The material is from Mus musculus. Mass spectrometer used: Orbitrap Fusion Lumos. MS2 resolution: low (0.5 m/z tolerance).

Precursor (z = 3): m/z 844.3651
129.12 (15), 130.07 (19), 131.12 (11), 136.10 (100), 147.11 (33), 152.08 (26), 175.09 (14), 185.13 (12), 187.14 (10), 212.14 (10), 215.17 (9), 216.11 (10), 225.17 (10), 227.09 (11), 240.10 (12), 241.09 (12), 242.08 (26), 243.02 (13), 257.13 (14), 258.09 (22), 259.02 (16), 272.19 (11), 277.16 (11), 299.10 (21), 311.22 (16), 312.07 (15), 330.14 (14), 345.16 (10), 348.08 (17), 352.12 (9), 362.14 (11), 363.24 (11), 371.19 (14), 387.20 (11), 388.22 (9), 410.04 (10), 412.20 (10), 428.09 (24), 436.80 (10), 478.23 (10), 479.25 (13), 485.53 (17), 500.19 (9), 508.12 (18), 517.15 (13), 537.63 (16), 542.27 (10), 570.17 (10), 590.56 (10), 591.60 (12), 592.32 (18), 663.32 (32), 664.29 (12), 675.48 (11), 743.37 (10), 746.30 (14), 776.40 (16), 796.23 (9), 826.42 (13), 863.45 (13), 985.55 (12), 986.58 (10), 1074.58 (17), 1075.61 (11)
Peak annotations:
y1 +K 147.11
y3 +TD 363.24
y4 +D 478.23
y5 +N 592.32
y6 +A 663.32
y8 +SI 863.45
y10 +PN 1074.58
b2 +LQ 242.08
b3 +E 371.19
b4 +E 500.19
y1-H2O 129.12
y1-NH3 130.07
y3-H2O 345.16
y15-H3PO4++ 743.37
b2-NH3 225.17
y7 or b6 776.40
y6 isotope 664.29
y10 isotope 1075.61
Top candidate: LQEEFEATLGGS[+79.9663]DPNSIANDTDK
Reliability: medium, 75%
Alternatives: LQEEFEAT[+79.9663]LGGSDPNSIANDTDK [very low, 20%]
Protein match: Mitoguardin 1 (Miga1, Q4QQM5)
Protein positions: 246-268